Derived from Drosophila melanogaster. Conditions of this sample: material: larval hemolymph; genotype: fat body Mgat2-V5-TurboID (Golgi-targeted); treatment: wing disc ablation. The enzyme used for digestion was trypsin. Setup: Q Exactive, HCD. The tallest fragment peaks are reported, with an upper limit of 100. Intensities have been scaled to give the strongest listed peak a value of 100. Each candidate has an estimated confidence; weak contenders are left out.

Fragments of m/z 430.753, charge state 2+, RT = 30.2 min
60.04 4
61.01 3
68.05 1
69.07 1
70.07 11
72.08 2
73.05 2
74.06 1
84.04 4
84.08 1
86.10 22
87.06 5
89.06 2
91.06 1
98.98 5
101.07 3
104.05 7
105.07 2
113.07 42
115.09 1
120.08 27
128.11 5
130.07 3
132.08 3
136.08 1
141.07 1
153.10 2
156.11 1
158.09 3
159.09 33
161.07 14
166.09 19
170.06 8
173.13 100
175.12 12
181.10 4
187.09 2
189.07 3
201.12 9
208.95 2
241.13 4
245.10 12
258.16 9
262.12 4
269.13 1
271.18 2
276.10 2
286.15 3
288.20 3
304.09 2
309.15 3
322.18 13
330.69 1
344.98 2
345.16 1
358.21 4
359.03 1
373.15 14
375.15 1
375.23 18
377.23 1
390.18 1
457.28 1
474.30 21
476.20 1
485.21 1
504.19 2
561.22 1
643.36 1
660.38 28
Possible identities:
1. SIWVSIR (confidence 95%)
PTMs: none
Calculated monoisotopic mass: 859.4916 Da
Explained intensity: 54%
Protein: Apolipophorins (apolpp, Q9V496)
Protein positions: 2711-2717
Protein's organism: Drosophila melanogaster
Fragment annotation:
* 175.12 = y1
* 288.20 = y2
* 375.23 = y3
* 474.30 = y4
* 660.38 = y5
* 330.69 = y5(2+)
* 201.12 = b2
* 158.09 = y1-NH3
* 271.18 = y2-NH3
* 358.21 = y3-NH3
* 457.28 = y4-NH3
* 643.36 = y5-NH3
* 322.18 = y5-NH3(2+)
* 60.04 = a1
* 173.13 = a2
* 258.16 = WV-CO internal
* 286.15 = WV internal
* 72.08 = imm(V)
* 86.10 = imm(L/I)
* 159.09 = imm(W)